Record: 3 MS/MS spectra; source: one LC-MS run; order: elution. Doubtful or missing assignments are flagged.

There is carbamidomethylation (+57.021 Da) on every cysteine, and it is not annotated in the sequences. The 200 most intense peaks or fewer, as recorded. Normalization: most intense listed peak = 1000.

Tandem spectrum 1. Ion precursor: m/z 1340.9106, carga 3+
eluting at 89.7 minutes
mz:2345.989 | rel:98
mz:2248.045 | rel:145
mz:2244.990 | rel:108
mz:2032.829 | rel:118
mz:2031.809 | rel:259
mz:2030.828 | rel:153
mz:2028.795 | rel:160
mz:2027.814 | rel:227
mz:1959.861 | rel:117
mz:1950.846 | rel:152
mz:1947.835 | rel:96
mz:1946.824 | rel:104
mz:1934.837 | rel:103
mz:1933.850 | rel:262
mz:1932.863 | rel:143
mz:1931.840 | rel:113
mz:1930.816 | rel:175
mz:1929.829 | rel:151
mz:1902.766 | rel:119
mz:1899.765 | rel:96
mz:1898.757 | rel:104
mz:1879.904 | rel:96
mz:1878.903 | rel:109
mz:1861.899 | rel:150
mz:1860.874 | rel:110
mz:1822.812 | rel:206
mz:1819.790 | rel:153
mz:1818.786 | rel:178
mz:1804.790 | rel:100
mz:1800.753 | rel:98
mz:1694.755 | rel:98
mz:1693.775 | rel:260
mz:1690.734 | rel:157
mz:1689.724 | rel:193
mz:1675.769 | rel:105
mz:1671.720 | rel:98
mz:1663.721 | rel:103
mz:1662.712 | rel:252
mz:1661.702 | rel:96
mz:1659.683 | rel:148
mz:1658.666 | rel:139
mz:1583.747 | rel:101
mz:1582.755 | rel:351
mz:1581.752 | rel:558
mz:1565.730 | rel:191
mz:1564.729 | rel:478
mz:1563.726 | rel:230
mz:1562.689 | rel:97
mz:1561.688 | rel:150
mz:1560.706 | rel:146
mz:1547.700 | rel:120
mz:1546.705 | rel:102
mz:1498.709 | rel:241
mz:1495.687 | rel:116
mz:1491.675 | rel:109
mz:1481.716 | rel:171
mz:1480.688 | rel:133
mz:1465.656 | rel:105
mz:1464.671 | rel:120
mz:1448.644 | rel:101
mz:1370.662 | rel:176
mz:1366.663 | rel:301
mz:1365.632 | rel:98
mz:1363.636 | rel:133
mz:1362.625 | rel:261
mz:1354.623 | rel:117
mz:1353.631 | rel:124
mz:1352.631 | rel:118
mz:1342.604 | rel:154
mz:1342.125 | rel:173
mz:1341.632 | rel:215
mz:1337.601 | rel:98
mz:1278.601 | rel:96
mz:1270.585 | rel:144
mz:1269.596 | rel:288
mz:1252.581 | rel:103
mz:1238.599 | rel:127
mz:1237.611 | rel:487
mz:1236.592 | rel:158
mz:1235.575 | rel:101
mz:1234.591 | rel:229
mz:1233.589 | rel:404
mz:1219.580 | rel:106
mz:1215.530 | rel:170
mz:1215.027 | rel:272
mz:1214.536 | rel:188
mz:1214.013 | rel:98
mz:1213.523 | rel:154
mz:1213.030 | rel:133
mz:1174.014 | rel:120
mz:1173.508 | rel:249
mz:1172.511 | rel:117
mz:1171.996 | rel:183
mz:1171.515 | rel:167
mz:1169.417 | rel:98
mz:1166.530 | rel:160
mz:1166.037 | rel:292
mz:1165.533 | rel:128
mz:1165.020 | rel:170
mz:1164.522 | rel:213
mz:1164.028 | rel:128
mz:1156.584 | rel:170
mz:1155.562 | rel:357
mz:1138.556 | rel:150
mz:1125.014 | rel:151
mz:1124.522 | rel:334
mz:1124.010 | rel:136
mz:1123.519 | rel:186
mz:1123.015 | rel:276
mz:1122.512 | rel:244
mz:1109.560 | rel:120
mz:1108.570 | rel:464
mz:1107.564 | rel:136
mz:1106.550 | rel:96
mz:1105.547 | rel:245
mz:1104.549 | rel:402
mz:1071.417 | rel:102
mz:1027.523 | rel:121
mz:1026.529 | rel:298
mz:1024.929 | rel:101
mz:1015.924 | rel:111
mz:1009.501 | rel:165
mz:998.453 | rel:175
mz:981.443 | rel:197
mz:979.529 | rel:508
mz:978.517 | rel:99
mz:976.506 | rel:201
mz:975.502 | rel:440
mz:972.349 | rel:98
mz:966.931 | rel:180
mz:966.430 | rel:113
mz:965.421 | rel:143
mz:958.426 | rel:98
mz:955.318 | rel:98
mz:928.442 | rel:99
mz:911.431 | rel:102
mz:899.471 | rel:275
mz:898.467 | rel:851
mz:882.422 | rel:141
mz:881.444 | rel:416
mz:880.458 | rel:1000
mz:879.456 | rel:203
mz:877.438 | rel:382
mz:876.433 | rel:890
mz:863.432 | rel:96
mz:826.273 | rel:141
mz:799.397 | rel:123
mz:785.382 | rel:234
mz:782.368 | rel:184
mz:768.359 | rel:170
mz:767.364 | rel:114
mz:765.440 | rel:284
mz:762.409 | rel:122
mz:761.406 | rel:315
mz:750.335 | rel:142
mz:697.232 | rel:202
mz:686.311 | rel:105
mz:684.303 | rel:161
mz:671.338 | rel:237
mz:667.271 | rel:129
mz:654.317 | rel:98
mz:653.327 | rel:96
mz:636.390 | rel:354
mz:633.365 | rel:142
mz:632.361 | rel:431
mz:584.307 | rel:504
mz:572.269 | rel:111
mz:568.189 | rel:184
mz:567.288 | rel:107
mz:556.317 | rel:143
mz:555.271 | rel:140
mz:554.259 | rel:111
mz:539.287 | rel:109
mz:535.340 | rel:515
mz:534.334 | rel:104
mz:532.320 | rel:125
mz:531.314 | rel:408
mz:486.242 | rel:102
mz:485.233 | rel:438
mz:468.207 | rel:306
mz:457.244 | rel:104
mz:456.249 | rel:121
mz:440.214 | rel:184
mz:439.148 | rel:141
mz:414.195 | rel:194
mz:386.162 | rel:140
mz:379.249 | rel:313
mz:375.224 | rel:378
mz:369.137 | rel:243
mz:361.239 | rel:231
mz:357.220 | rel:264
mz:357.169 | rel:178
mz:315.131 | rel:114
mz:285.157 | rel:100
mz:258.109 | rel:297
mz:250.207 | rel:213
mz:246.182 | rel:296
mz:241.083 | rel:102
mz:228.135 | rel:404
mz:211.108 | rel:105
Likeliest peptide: VQGEAVSNIQENTQT(+79.97)PTVQEES(+79.97)EEEEVDETGVEVK (90%); or VQGEAVSNIQENTQTPT(+79.97)VQEES(+79.97)EEEEVDETGVEVK (10%)
Theoretical neutral mass: 4019.6934 Da
Mass error: +4.1 ppm
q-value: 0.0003
Species: Homo sapiens
Fragment matches for the leading candidate:
- 211.108: b2-NH3
- 228.135: b2
- 246.182: y2
- 258.109: int(QE)
- 285.157: b3
- 315.131: int(QGE)
- 357.220: y3-H2O
- 375.224: y3
- 414.195: b4
- 457.244: a5
- 468.207: b5-NH3
- 485.233: b5
- 531.314: y5
- 532.320: y5 iso1
- 567.288: b6-NH3
- 584.307: b6
- 632.361: y6
- 633.365: y6 iso1
- 653.327: b7-H2O
- 654.317: b7-NH3
- 671.338: b7
- 761.406: y7
- 762.409: y7 iso1
- 767.364: b8-H2O
- 768.359: b8-NH3
- 785.382: b8
- 876.433: y8
- 877.438: y8 iso1
- 880.458: b9-H2O
- 881.444: b9-NH3
- 898.467: b9
- 899.471: b9 iso1
- 975.502: y9
- 976.506: y9 iso1
- 1009.501: b10-NH3
- 1026.529: b10
- 1104.549: y10
- 1105.547: y10 iso1
- 1106.550: y10 iso2
- 1122.512: y20-H3PO4(2+)
- 1123.015: y20-H3PO4(2+) iso1
- 1123.519: y20-H3PO4(2+) iso2
- 1138.556: b11-NH3
- 1155.562: b11
- 1171.515: y20(2+)
- 1213.030: y21-H3PO4(2+)
- 1213.523: y21-H3PO4(2+) iso1
- 1233.589: y11
- 1234.591: y11 iso1
- 1252.581: b12-NH3
- 1269.596: b12
- 1352.631: b13-H2O
- 1353.631: b13-NH3
- 1354.623: b13-NH3 iso1
- 1362.625: y12
- 1363.636: y12 iso1
- 1370.662: b13
- 1480.688: b14-H2O
- 1481.716: b14-NH3
- 1491.675: y13
- 1498.709: b14
- 1560.706: y14-H3PO4
- 1581.752: b15-H3PO4
- 1582.755: b15-H3PO4 iso1
- 1583.747: b15-H3PO4 iso2
- 1658.666: y14
- 1659.683: y14 iso1
- 1661.702: b15-H2O
- 1662.712: b15-NH3
- 1663.721: b15-NH3 iso1
- 1689.724: y15-H3PO4
- 1690.734: y15-H3PO4 iso1
- 1818.786: y16-H3PO4
- 1819.790: y16-H3PO4 iso1
- 1878.903: b18-H3PO4
- 1879.904: b18-H3PO4 iso1
- 1898.757: y16-H2O
- 1899.765: y16-H2O iso1
- 1946.824: y17-H3PO4
- 1947.835: y17-H3PO4 iso1
- 1959.861: b18-NH3
- 2027.814: y17-NH3
- 2345.989: b21-NH3

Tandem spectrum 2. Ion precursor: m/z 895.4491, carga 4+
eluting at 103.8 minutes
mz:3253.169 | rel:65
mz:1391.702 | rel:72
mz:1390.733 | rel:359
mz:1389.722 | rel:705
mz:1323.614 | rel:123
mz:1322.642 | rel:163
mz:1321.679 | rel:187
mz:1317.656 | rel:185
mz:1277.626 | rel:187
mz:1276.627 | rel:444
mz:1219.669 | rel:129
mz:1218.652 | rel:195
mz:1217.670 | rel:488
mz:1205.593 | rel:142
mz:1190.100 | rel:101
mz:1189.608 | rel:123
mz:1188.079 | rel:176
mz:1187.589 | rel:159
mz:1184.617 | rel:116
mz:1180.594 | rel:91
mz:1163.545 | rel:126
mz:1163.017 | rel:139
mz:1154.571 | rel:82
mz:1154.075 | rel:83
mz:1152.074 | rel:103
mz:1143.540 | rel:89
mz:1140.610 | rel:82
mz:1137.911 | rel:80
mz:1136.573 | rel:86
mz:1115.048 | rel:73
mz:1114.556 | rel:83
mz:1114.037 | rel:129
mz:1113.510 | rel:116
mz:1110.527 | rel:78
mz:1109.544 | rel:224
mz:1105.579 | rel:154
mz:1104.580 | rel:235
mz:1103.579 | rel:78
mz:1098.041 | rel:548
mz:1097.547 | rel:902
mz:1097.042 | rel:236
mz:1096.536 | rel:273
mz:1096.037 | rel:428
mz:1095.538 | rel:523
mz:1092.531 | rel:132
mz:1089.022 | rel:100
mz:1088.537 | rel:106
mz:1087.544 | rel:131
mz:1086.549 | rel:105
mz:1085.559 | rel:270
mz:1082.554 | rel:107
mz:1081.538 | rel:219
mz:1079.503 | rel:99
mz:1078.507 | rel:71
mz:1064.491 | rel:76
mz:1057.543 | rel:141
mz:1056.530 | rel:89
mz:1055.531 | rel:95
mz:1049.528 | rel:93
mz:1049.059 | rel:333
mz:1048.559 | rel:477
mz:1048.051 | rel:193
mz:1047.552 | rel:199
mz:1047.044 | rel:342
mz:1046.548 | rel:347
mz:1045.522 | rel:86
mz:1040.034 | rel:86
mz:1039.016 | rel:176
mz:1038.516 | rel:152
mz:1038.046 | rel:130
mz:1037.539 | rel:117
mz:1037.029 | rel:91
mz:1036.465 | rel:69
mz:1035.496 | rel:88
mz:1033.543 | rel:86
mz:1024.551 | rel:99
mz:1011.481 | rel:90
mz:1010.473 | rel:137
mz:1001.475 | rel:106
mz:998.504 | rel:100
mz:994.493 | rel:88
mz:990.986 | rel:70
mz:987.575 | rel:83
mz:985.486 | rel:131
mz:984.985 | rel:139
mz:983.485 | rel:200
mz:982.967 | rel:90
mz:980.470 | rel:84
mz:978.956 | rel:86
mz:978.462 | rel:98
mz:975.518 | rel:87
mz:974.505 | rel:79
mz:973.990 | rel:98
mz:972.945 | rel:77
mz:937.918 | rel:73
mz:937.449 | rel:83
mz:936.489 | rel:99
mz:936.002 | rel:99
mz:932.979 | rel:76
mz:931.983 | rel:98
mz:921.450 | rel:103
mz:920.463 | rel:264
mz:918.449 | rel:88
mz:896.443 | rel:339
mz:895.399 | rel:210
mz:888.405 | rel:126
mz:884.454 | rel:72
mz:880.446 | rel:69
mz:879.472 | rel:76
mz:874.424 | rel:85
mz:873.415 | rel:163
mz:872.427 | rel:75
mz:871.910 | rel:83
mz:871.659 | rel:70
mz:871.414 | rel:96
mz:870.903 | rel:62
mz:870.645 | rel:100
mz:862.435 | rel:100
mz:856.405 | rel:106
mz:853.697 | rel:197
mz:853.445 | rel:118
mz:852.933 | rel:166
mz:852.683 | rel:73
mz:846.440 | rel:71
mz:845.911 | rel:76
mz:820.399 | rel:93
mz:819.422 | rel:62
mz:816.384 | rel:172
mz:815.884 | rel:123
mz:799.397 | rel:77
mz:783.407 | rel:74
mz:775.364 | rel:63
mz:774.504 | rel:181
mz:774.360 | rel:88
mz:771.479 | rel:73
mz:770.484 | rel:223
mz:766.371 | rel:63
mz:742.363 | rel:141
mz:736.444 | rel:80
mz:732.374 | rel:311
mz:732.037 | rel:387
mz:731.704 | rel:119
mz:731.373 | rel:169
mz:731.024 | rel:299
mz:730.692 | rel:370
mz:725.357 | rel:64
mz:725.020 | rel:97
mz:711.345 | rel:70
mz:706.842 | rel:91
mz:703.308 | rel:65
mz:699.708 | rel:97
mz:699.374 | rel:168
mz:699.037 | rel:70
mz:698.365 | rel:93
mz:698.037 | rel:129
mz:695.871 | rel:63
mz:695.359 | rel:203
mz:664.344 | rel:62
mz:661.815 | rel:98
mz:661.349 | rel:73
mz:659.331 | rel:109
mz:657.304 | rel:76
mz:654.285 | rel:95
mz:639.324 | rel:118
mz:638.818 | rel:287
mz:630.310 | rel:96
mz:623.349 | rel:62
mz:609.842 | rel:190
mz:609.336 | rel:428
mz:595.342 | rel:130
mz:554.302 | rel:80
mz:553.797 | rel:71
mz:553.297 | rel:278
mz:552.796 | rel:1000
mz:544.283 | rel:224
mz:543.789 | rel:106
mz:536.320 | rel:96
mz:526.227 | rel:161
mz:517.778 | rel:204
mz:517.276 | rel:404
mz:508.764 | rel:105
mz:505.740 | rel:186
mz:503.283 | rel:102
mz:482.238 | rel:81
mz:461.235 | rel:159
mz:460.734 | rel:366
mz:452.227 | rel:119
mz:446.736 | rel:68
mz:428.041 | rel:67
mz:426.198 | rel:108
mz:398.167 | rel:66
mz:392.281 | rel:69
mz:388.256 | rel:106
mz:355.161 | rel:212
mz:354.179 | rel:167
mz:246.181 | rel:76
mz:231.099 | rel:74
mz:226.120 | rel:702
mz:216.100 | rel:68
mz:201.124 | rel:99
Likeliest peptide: GDPQQQSITHIAIPQEAYNAVHVSGS(+79.97)PTALAAVK (60%); or GDPQQQSITHIAIPQEAYNAVHVS(+79.97)GSPTALAAVK (25%)
Species: Homo sapiens
Fragment matches for the leading candidate:
- 246.181: y2
- 354.179: int(PQQ)
- 355.161: int(PQE)
- 388.256: y4
- 398.167: b4
- 426.198: int(PQEA)
- 460.734: y9-NH3(2+)
- 461.235: y9-NH3(2+) iso1
- 482.238: int(PQQQ)
- 526.227: b5
- 630.310: b12-NH3(2+)
- 638.818: b12(2+)
- 639.324: b12(2+) iso1
- 654.285: b6
- 659.331: y13(2+)
- 695.359: b13(2+)
- 703.308: int(PQEAYN)
- 730.692: y21(3+)
- 731.024: y21(3+) iso1
- 770.484: y8
- 799.397: b15-NH3(2+)
- 862.435: b24(3+)
- 918.449: y18(2+)
- 920.463: y9-NH3
- 937.449: b9-H2O
- 980.470: b18-H2O(2+)
- 982.967: y19(2+)
- 994.493: y10
- 1046.548: y21-H3PO4(2+)
- 1047.044: y21-H3PO4(2+) iso1
- 1047.552: y21-H3PO4(2+) iso2
- 1048.051: y21-H3PO4(2+) iso3
- 1081.538: y11
- 1095.538: y21(2+)
- 1096.037: y21(2+) iso1
- 1096.536: y21(2+) iso2
- 1097.042: y21(2+) iso3
- 1152.074: y22(2+)
- 1180.594: y12
- 1187.589: y23(2+)
- 1205.593: b11
- 1276.627: b12
- 1277.626: b12 iso1
- 1317.656: y13
- 1389.722: b13
- 1390.733: b13 iso1

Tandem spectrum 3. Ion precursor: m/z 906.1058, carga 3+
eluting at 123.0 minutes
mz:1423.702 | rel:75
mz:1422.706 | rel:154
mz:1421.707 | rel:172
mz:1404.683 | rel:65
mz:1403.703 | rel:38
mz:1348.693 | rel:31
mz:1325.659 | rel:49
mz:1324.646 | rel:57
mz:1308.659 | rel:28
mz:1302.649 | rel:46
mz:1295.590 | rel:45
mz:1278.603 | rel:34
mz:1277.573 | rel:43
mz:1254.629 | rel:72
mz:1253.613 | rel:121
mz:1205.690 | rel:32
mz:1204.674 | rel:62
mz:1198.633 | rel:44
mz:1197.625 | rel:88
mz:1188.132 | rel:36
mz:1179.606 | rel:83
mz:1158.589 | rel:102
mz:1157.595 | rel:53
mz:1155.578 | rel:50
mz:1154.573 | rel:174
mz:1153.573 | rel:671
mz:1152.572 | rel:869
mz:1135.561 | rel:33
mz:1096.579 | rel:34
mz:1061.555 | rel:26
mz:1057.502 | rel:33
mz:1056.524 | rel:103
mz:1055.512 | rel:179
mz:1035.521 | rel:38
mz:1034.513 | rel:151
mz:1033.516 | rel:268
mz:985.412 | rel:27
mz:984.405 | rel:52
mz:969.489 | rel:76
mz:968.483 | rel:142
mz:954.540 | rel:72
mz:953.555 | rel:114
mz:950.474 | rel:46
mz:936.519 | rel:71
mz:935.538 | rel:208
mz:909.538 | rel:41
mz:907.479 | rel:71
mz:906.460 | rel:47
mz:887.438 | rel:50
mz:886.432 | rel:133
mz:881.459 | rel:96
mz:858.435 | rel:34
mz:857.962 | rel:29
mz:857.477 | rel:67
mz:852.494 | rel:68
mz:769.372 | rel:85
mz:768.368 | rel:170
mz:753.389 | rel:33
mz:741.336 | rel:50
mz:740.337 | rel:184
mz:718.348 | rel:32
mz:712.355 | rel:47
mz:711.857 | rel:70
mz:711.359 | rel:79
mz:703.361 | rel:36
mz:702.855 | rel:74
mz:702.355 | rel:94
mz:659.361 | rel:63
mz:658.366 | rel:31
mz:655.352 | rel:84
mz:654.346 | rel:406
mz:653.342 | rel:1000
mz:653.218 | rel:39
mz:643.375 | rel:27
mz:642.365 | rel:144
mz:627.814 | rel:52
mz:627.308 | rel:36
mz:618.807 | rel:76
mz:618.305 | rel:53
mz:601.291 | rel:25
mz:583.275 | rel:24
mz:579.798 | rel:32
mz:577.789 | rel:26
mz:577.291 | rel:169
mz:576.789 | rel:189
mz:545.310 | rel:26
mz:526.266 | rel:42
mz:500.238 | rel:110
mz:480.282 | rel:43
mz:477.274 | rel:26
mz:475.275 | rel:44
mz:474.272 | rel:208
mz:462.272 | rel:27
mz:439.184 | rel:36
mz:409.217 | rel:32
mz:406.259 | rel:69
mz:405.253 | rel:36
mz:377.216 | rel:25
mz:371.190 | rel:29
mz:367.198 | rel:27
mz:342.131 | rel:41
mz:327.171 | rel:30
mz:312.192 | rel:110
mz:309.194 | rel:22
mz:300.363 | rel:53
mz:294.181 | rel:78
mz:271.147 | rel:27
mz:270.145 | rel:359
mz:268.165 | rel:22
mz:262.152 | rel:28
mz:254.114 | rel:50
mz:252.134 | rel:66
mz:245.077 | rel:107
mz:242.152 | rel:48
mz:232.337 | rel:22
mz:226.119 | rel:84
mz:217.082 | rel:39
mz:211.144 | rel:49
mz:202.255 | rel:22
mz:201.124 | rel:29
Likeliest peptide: DEPPPLS(+79.97)PAPLTPATPSSLDPFFSR (99%)
Theoretical neutral mass: 2715.2833 Da
Mass error: +4.5 ppm
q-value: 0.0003
Species: Homo sapiens
Fragment matches:
- 201.124: int(SL)
- 211.144: int(PL)
- 217.082: a2
- 245.077: b2
- 252.134: int(TPA-H2O)
- 262.152: y2
- 270.145: int(TPA)
- 271.147: int(TPA) iso1
- 294.181: int(PLT-H2O)
- 312.192: int(PLT)
- 327.171: y5(2+)
- 342.131: b3
- 367.198: int(PATP)
- 371.190: int(TPAT)
- 405.253: int(PPPL)
- 409.217: y3
- 439.184: b4
- 480.282: int(PAPLT)
- 500.238: int(PSSLD)
- 576.789: y10(2+)
- 577.291: y10(2+) iso1
- 577.789: y10(2+) iso2
- 618.305: y11-H2O(2+)
- 618.807: y11-NH3(2+)
- 627.308: y11(2+)
- 627.814: y11(2+) iso1
- 653.342: y5
- 654.346: y5 iso1
- 655.352: y5 iso2
- 702.355: y13-H2O(2+)
- 702.855: y13-H2O(2+) iso1
- 703.361: y13-H2O(2+) iso2
- 711.359: y13(2+)
- 711.857: y13(2+) iso1
- 712.355: y13(2+) iso2
- 718.348: b7-H3PO4
- 768.368: y6
- 769.372: y6 iso1
- 858.435: y16-NH3(2+)
- 881.459: y7
- 886.432: b9-H3PO4
- 887.438: b9-H3PO4 iso1
- 950.474: y8-H2O
- 968.483: y8
- 969.489: y8 iso1
- 984.405: b9
- 985.412: b9 iso1
- 1055.512: y9
- 1056.524: y9 iso1
- 1096.579: b11-H3PO4
- 1135.561: y10-NH3
- 1152.572: y10
- 1153.573: y10 iso1
- 1154.573: y10 iso2
- 1155.578: y10 iso3
- 1197.625: b12-H3PO4
- 1198.633: b12-H3PO4 iso1
- 1253.613: y11
- 1277.573: b12-H2O
- 1295.590: b12
- 1324.646: y12
- 1325.659: y12 iso1
- 1403.703: y13-H2O
- 1404.683: y13-NH3
- 1421.707: y13
- 1422.706: y13 iso1
- 1423.702: y13 iso2

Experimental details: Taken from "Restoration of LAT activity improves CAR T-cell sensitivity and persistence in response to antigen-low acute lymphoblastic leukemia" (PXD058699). Source species: Homo sapiens. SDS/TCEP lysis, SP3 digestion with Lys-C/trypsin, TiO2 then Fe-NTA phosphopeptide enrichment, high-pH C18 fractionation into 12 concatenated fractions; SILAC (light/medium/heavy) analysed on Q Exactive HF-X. The sample: strain: Jurkat (CD22BBz CAR clone) co-incubated with NALM6; material: cells; time: 15 min co-incubation; extract: phosphopeptides (TiO2 and Fe-NTA enrichment); fraction: high pH fraction 11. The proteins underwent trypsin digestion. Peptides were fragmented with HCD and the spectra were recorded on Q Exactive HF-X.